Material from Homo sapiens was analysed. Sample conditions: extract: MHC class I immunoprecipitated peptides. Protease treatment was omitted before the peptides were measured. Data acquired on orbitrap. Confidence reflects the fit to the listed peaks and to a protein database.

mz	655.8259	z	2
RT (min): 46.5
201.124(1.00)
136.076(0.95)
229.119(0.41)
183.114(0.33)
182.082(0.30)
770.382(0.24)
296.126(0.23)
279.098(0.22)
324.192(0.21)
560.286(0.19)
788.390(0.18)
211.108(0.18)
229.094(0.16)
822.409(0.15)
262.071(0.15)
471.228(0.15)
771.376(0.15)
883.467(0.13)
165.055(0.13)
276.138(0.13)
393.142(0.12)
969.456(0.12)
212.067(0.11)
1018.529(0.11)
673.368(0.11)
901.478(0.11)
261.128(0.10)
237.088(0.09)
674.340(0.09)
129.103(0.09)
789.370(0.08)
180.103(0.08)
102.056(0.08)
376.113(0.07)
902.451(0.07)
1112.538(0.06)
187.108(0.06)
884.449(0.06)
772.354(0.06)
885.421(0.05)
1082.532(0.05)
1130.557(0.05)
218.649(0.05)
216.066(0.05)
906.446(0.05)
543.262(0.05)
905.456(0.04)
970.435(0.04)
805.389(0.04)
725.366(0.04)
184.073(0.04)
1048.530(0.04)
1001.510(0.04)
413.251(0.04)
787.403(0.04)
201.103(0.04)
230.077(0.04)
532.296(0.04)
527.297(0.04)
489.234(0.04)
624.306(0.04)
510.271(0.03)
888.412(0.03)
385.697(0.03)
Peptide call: EVIM(ox)KGNINNY
Estimated probability: 0.99
Other candidates: none found
Modifications: oxidation on M4
Intensity explained: 69%
Neutral mass: 1309.637 Da
Peak identities:
mz,ion
182.082,y1
296.126,y2
822.409,y7
969.456,y8
1082.532,y9
229.119,b2
489.234,b4
788.390,b7
901.478,b8
279.098,y2-NH3
393.142,y3-NH3
805.389,y7-NH3
1018.529,y9-CH4SO
211.108,b2-H2O
324.192,b3-H2O
471.228,b4-H2O
770.382,b7-H2O
771.376,b7-NH3
385.697,b7-H2O++
883.467,b8-H2O
884.449,b8-NH3
1112.538,b10-NH3
102.056,a1
201.124,a2
229.094,int NN
261.128,int IM(ox)
276.138,int M(ox)K
413.251,int KGNI
136.076,Imm-Y